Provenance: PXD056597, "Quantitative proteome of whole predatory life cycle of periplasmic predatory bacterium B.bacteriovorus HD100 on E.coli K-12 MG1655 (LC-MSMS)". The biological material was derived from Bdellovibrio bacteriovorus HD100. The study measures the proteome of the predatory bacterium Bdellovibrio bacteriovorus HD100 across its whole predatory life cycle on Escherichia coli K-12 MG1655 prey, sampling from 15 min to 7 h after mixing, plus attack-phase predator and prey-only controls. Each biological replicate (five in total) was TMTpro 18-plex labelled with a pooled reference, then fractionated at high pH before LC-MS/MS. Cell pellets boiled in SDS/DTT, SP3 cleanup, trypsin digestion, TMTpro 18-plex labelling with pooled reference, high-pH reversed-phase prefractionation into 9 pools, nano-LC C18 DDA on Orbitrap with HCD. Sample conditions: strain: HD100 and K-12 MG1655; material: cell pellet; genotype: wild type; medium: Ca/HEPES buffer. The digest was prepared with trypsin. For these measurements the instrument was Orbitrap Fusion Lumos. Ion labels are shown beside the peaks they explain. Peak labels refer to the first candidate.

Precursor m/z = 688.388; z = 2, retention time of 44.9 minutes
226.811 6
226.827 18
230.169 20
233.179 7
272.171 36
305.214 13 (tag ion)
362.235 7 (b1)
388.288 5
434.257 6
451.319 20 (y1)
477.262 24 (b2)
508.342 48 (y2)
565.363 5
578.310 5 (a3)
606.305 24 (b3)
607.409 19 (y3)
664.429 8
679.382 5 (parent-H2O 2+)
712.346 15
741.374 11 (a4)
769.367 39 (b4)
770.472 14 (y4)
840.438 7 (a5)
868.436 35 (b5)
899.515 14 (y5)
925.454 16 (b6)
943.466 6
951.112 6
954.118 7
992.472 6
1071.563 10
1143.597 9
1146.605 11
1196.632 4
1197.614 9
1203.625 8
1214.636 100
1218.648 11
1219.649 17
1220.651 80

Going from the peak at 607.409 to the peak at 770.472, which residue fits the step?
Delta = 163.063; match: tyrosine (Y) (residue mass 163.063).

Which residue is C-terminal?
Lysine, symbol K.

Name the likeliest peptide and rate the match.
[TMTpro]-GDEYVGK[TMTpro] [0.99]

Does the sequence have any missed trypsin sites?
None.

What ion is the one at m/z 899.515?
m/z 899.515 represents y5, namely the last 5 residues (EYVGK), charge 1+.

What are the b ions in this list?
b1, b2, b3, b4, b5 and b6.